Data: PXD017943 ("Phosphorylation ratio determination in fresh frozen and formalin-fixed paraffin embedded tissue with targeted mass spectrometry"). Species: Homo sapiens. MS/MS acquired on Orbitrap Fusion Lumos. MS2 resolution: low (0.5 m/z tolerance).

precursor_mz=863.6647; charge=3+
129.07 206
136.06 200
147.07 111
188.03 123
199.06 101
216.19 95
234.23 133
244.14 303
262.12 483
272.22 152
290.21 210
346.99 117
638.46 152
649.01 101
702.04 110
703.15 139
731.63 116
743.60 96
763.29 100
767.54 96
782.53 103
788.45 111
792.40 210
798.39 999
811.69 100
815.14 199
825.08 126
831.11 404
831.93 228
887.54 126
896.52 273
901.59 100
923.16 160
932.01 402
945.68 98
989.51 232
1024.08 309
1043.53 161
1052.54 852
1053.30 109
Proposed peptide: GS(+79.97)YGS(+79.97)DAEEEEYRQQLSEHSK - 0.98
Chemical formula: C100H151N29O48P2; Mass error: -0.7 ppm; Bond coverage: 9 of 20; Species: Homo sapiens; Observed mass: 2587.972 Da; Order not shown by the fragments: G1-S5, Y12-Q15, L16-H19
Peak identities: 798.39 -> b7 | 1052.54 -> y18-98^2 | 831.11 -> parent-98^3 | 932.01 -> y15^2 | 1024.08 -> y17-98^2 | 896.52 -> y14^2 or b15-98^2 | 989.51 -> y16^2 | 290.21 -> b3-98 | 129.07 -> y1-18 | 136.06 -> imm Y | 815.14 -> b20^3 | 923.16 -> y15-18^2 | 638.46 -> y10^2 | 703.15 -> y11^2 | 234.23 -> y2 | 887.54 -> y14-18^2 | 346.99 -> b4-98 | 147.07 -> y1 | 945.68 -> b15^2 | 767.54 -> y12^2 | 216.19 -> y2-18